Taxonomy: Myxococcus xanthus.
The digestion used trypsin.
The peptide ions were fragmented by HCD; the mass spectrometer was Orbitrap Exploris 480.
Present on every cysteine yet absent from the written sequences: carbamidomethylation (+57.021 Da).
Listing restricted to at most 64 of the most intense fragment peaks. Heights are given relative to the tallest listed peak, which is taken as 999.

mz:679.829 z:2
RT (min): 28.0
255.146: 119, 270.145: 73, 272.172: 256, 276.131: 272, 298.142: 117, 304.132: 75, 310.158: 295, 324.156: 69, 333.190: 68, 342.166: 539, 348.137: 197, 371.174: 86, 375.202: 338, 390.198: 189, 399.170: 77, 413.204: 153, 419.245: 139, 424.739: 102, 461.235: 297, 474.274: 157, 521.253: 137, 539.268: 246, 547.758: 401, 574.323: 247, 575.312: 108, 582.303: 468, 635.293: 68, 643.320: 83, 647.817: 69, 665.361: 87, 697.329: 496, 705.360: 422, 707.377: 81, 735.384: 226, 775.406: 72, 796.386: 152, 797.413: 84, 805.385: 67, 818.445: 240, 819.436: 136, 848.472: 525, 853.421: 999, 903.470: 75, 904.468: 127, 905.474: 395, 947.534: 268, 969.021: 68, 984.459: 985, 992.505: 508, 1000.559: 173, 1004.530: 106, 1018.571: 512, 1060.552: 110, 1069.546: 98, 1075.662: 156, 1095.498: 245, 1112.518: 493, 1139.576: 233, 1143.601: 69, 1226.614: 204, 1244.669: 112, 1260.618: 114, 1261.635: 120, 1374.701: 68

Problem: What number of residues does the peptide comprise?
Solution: Number of residues: 11.

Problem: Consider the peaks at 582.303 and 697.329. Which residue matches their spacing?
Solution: The gap comes to 115.026. The residue that fits is aspartate (D), residue mass 115.027.

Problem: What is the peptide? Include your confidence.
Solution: VFQMGVDYFPR
ID confidence: secure, 99%

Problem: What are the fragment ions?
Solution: y2-NH3 255.146, y2 272.172, b3 375.202, y9-H2O 2+ 547.758, y4 582.303, y5 697.329, y7 853.421, y8 984.459, y9-NH3 1095.498, y9 1112.518
Probably co-isolated: MSFSSLMLANEK (2+, m/z 679.33): y3 390.198, y4 461.235, y5 574.323, y6 705.360, y7 818.445, y8 905.474, y9 992.505, y10 1139.576, y11 1226.614